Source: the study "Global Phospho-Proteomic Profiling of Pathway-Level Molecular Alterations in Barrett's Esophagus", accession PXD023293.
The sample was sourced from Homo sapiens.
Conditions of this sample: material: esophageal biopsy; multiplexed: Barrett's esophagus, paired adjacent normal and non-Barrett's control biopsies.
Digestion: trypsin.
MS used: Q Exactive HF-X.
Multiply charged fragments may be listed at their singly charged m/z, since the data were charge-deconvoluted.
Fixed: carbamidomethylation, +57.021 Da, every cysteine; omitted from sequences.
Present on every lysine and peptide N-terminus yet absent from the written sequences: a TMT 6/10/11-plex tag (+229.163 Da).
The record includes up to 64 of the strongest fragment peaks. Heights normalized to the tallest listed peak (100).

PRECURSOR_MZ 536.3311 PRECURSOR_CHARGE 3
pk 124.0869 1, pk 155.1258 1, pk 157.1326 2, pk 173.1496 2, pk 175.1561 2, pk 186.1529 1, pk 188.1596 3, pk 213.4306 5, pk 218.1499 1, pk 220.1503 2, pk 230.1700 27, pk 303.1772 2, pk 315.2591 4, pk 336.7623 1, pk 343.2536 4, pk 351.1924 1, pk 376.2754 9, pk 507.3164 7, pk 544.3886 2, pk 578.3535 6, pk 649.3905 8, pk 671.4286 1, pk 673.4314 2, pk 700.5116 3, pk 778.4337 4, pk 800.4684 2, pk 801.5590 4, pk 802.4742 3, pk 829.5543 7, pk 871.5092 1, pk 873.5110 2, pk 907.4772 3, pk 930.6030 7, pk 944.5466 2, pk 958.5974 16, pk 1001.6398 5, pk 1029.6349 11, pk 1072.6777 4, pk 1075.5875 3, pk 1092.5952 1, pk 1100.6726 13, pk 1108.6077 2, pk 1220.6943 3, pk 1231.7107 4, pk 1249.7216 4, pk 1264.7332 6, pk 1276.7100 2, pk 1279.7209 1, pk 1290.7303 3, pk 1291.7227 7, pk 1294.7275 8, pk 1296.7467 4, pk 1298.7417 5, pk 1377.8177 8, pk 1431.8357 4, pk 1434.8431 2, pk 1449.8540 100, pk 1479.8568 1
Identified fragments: 376.28 [y1+ +K]; 507.32 [y2+ +M]; 578.35 [y3+ +A]; 649.39 [y4+ +A]; 778.43 [y5+ +E]; 907.48 [y6+ +E]; 1264.73 [y7+ +K]; 343.25 [b1+ +L]; 700.51 [b2+ +K]; 829.55 [b3+ +E]; 958.60 [b4+ +E]; 1029.63 [b5+ +A]; 1100.67 [b6+ +A]; 1231.71 [b7+ +M]; 315.26 [a1+]; 801.56 [a3+]; 930.60 [a4+]; 1001.64 [a5+]; 1072.68 [a6+]; 230.17 [tag ion]
Top candidate: LKEEAAMK (0.99)
PTMs: only the fixed ones | Theoretical neutral mass: 1605.9732 Da | Explained intensity: 44% | Bond coverage: 7 of 7 | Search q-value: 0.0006 | Source protein: Protein FAM162A (FAM162A, Q96A26) | Protein positions: 143-150 | Organism: Homo sapiens | Precursor neutral mass: 1605.971 Da | Residues the ladder does not order: none